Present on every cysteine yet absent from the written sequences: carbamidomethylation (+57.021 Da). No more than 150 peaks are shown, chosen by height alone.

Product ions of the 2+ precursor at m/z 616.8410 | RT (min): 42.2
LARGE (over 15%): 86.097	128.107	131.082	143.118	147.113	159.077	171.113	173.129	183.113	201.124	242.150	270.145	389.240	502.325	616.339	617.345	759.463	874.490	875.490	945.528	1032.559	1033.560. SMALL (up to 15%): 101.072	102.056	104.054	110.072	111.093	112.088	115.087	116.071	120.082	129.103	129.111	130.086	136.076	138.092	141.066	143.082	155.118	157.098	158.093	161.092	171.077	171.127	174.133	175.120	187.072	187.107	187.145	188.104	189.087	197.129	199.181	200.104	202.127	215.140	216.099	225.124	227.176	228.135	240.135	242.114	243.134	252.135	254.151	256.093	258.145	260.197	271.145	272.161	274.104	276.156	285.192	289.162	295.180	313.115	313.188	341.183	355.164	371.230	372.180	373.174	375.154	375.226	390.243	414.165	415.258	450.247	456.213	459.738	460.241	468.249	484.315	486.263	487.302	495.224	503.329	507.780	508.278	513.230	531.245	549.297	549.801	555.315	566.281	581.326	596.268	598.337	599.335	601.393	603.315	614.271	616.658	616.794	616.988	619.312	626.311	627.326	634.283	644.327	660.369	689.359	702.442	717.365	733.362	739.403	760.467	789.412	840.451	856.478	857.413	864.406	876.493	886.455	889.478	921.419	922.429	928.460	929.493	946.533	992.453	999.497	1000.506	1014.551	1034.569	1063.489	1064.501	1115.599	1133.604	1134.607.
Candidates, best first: {"VTSADGTVLLEK": "high, 99%"}
Modifications: none
Matched intensity: 55%
Bonds covered: 11 of 11
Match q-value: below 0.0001
Residues whose order the peaks leave open: none
Fragment ions:
* 147.113 = y1
* 276.156 = y2
* 389.240 = y3
* 502.325 = y4
* 601.393 = y5
* 702.442 = y6
* 759.463 = y7
* 874.490 = y8
* 945.528 = y9
* 1032.559 = y10
* 1133.604 = y11
* 201.124 = b2
* 531.245 = b6
* 129.103 = y1-H2O
* 130.086 = y1-NH3
* 258.145 = y2-H2O
* 371.230 = y3-H2O
* 484.315 = y4-H2O
* 856.478 = y8-H2O
* 1014.551 = y10-H2O
* 507.780 = y10-H2O^2
* 1115.599 = y11-H2O
* 183.113 = b2-H2O
* 270.145 = b3-H2O
* 341.183 = b4-H2O
* 456.213 = b5-H2O
* 513.230 = b6-H2O
* 173.129 = a2
* 131.082 = SA-CO internal
* 141.066 = SA-H2O internal
* 159.077 = SA internal
* 161.092 = TS-CO internal
* 171.077 = TS-H2O internal
* 187.072 = AD internal
* 189.087 = TS internal
* 199.181 = LL-CO internal
* 215.140 = LE-CO internal
* 225.124 = LE-H2O internal
* 227.176 = LL internal
* 243.134 = LE internal
* 256.093 = SAD-H2O internal
* 274.104 = SAD internal
* 373.174 = DGTV internal
* 375.154 = TSAD internal
* 86.097 = L/I immonium
* 102.056 = E immonium
* 174.133 = a2 isotope
* 202.127 = b2 isotope
* 271.145 = b3-H2O isotope
* 390.243 = y3 isotope
* 503.329 = y4 isotope
* 508.278 = y10-H2O^2 isotope
* 760.467 = y7 isotope
* 875.490 = y8 isotope
* 876.493 = y8 2nd isotope
* 946.533 = y9 isotope
* 1033.560 = y10 isotope
* 1034.569 = y10 2nd isotope
* 1134.607 = y11 isotope
Likely co-fragmented peptide: AVAAGMNPM[Oxidation]DLK [z=2] - b2 171.113, b3 242.150, y2 260.197, b4 313.188, y3 375.226, y5 619.312, y6 733.362, y8 921.419, y9 992.453, y10 1063.489

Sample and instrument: Species: Paracoccus denitrificans PD1222. Conditions of this sample: strain: PD1222; material: cells; time: mid-exponential phase; extract: SDS lysate, tryptic peptides (SP3). The digestion used trypsin. Instrument: Q Exactive.